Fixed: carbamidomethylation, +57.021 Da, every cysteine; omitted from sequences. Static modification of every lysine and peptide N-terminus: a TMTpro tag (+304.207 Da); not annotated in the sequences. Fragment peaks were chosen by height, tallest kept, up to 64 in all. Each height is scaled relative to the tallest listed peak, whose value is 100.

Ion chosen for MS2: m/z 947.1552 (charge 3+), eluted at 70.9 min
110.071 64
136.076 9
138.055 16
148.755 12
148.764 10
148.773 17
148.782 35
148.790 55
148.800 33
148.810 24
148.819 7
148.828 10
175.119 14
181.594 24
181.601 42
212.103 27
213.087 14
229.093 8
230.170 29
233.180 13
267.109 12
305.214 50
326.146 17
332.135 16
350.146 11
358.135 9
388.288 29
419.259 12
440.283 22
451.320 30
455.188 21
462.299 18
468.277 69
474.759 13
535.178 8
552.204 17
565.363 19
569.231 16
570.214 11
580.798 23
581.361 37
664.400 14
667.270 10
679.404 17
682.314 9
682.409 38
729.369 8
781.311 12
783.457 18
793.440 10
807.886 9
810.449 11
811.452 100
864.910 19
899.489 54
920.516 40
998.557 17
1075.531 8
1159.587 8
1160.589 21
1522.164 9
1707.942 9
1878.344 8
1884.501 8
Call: YLTEHPDPNNENIVGYNNK
Estimated probability: 99%
Lower-ranked matches: -
Modified residues: only the fixed ones
Elemental formula: C113[13C]14H193N29[15N]4O40
Calculated monoisotopic mass: 2838.4434 Da
Share of listed intensity explained: 59%
Bond coverage: 13 of 18
Source protein: Pre-mRNA-processing-splicing factor 8 (Prpf8, Q99PV0)
Position in protein: 1113-1131
Taxon: Mus musculus
Order taken from the database: P6-D7, P8-E11, G15-Y16
Marked peaks: b4 811.452; b1 468.277; Imm-H 110.071; y5 899.489; whole tag 305.214; b3 682.409; b2 581.361; y1 451.320; internal-PN 212.103; b7++ 580.798; a1 440.283; internal-PNNE 455.188; b7 1160.589; b12++ 864.910; y2 565.363; a4 783.457; y3 679.404; y6 998.557; internal-PNN 326.146; internal-PNNEN 569.231; b3-H2O 664.400; internal-PD 213.087; b5++ 474.759; internal-EH 267.109; internal-HPD 350.146; b4-H2O 793.440; internal-PDPNNE 667.270; internal-PNNENI 682.314; b11++ 807.886; Imm-Y 136.076; internal-NNE 358.135; internal-NN 229.093

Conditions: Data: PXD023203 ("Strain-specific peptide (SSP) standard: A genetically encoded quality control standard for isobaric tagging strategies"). The sample originates from Mus musculus. Conditions of this sample: material: liver; mixed channels: liver from 8 mouse strains (129S1/SvImJ, A/J, C57BL/6J, CAST/EiJ, NOD/ShiLtJ, NZO/HlLtJ, PWK/PhJ, WSB/EiJ). The enzyme used for digestion was trypsin. Which instrument and fragmentation? Orbitrap Eclipse and HCD.